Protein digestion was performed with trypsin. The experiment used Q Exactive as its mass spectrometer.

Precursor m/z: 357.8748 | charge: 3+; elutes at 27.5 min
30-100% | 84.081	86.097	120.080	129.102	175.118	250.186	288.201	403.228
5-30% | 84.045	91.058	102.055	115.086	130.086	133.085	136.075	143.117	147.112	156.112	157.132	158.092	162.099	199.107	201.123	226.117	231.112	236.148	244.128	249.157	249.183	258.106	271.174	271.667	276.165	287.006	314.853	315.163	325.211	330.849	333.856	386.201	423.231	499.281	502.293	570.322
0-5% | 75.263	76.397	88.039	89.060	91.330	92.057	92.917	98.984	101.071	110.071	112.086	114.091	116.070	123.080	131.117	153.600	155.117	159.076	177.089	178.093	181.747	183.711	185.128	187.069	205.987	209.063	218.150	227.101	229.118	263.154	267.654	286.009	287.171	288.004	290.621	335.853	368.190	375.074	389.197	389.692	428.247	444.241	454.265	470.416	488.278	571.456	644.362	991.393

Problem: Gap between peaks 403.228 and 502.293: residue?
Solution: With a residue mass of 99.068, valine (V) matches the gap of 99.065.

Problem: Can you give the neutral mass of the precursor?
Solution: The neutral mass is 1070.603 Da, from (m/z − 1.00728) × 3.

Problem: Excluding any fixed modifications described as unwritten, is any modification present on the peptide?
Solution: No.

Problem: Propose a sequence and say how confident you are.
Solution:
  ALKDAAVDLR (confidence 0.99)

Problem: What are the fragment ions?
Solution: [(84.08, "Imm-K-NH3"), (86.10, "Imm-L/I"), (88.04, "Imm-D"), (112.09, "Imm-R-NH3"), (157.13, "a2"), (158.09, "y1-NH3"), (175.12, "y1"), (185.13, "b2"), (258.11, "internal DAA"), (271.17, "y2-NH3"), (287.17, "y5++"), (288.20, "y2"), (315.16, "internal KDA"), (386.20, "y3-NH3"), (403.23, "y3"), (428.25, "b4"), (444.24, "y8++"), (499.28, "b5"), (502.29, "y4"), (570.32, "b6"), (644.36, "y6")]

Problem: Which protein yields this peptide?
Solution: Shikimate dehydrogenase (NADP(+)) (aroE, A0A0K2G7A2), residues 116 to 125.

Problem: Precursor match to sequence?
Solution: The calculated value is m/z 357.8767, and the resulting error is -5.4 ppm.

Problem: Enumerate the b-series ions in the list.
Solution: b2, b4, b5 and b6.

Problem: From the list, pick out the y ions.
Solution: y1, y2, y3, y4, y5, y6 and y8.